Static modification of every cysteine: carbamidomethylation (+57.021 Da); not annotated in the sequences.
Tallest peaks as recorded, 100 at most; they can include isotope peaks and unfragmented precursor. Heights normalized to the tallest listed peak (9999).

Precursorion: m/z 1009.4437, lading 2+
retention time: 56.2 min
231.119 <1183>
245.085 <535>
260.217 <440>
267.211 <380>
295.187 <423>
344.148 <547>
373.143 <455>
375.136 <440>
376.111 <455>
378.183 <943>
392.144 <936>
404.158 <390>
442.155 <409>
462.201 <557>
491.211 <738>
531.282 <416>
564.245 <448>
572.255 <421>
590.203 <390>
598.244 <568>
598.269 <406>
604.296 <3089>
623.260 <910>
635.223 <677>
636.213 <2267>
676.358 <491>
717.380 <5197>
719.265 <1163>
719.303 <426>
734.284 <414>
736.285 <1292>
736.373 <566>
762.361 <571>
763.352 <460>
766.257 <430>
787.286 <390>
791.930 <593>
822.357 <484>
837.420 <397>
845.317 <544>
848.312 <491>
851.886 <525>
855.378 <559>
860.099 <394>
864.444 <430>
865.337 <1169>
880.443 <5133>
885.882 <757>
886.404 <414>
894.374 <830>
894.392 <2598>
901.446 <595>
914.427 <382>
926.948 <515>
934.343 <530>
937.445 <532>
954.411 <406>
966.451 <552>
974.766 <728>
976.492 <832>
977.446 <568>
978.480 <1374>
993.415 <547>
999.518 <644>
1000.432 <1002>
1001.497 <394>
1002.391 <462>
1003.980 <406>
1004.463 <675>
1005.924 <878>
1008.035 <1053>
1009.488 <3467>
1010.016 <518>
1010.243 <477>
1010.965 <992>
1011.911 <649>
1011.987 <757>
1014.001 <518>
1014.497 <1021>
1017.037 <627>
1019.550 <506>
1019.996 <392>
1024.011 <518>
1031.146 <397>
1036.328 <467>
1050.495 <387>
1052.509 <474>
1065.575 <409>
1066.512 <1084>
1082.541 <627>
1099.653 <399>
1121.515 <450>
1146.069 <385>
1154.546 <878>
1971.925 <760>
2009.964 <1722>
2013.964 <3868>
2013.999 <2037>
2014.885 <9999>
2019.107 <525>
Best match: MVFDENESWYLDDNIK
Probability correct: 0.99
Chemical formula: C90H128N20O31S
Theoretical neutral mass: 2016.8775 Da
Precursor error: -2.3 ppm
Intensity explained: 30%
Bonds covered: 9 of 15
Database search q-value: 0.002
Cleavage: one end was not made by the enzyme
Peaks accounted for:
* 717.380 = y6
* 880.443 = y7
* 604.296 = y5
* 894.392 = y14²⁺
* 736.285 = b6
* 231.119 = b2
* 865.337 = b7
* 719.265 = b6-NH3
* 1066.512 = y8
* 1000.432 = precursor-H2O²⁺
* 378.183 = b3
* 392.144 = internal FDE
* 885.882 = y14-NH3²⁺
* 491.211 = internal VFDE
* 344.148 = internal LDD
* 934.343 = b8-H2O
* 848.312 = b7-NH3
* 763.352 = y12²⁺

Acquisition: Protease for the digest: trypsin. Source instrument: timsTOF Pro.